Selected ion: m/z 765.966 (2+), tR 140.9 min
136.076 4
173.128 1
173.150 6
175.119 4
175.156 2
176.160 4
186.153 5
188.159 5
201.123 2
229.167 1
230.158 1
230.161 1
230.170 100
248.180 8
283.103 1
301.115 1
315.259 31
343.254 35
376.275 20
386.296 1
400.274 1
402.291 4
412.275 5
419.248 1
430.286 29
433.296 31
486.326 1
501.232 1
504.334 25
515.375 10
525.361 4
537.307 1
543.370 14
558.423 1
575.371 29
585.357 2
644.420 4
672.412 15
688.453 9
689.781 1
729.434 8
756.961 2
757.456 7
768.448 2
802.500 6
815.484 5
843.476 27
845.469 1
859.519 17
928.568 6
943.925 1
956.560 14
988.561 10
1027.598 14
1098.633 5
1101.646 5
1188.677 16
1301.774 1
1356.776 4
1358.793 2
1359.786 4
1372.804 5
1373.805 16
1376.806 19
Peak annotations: y1 +K(tmt) 376.275 | y2 +G 433.296 | y3 +A 504.334 | y4 +A 575.371 | y5 +I 688.453 | y6 +N 802.500 | y7 +G 859.519 | y8 +E 988.561 | y9 +I 1101.646 | y10 +S 1188.677 | b1 +(tmt)-I 343.254 | b2 +S 430.286 | b3 +I 543.370 | b4 +E 672.412 | b5 +G 729.434 | b6 +N 843.476 | b7 +I 956.560 | b8 +A 1027.598 | b9 +A 1098.633 | y3-18 486.326 | b2-18 412.275 | b3-18 525.361 | a1 315.259 | a2 402.291 | a3 515.375 | a4 644.420 | a6 815.484 | a7 928.568 | parent-18(2+) 756.961 | parent-17(2+) 757.456 | internal SI-28 173.128 | internal SI 201.123 | internal EGN-18 283.103 | internal EGN 301.115 | whole tag 230.170
Rank 1: (tmt)-ISIEGNIAAGK(tmt)
Posterior probability: 99%
Elemental formula: C62[13C]8H121N15[15N]2O20 | Calculated monoisotopic mass: 1529.9183 Da | Backbone bonds with an ion: 10 of 10 | Taxon: Homo sapiens | Precursor neutral mass: 1529.917 Da | Residues whose order the peaks leave open: none

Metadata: The sample derives from Homo sapiens. Sample conditions: material: lung tissue; clinical group: never-smoker lung adenocarcinoma without EGFR or ALK alteration; extract: tryptic peptides, high-pH reversed-phase fraction, global proteome; fraction: 8. The proteins had been digested by trypsin. Measured on Q Exactive (HCD).